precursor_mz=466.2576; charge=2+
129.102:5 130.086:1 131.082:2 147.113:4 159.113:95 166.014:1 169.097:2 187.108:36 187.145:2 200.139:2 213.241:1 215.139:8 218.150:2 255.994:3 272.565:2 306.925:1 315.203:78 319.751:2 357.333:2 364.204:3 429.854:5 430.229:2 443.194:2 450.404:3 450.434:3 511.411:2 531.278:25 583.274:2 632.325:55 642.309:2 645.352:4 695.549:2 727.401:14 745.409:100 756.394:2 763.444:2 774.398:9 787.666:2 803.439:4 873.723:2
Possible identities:
* SVLTTDPAK (99%)
Modified residues: none
Error: -1.7 ppm
Cleavages seen: 7 of 8
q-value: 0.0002
Residues whose order the peaks leave open: S1-V2
Fragment matches:
- 129.102: y1-H2O
- 130.086: y1-NH3
- 147.113: y1
- 159.113: a2
- 169.097: b2-H2O
- 187.108: b2
- 187.145: int LT-CO
- 200.139: y2-H2O
- 215.139: int LT
- 218.150: y2
- 315.203: y3
- 364.204: y7-H2O^2
- 430.229: y4
- 531.278: y5
- 632.325: y6
- 727.401: y7-H2O
- 745.409: y7

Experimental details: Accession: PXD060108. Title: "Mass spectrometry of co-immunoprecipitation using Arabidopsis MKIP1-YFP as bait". The sample under study is from Arabidopsis thaliana. The sample: strain: Col-0; extract: anti-YFP co-immunoprecipitate. Cleavage enzyme: trypsin. MS/MS acquired on Q Exactive. Processing: isotope clusters collapsed and converted to charge 1; other peaks left as measured.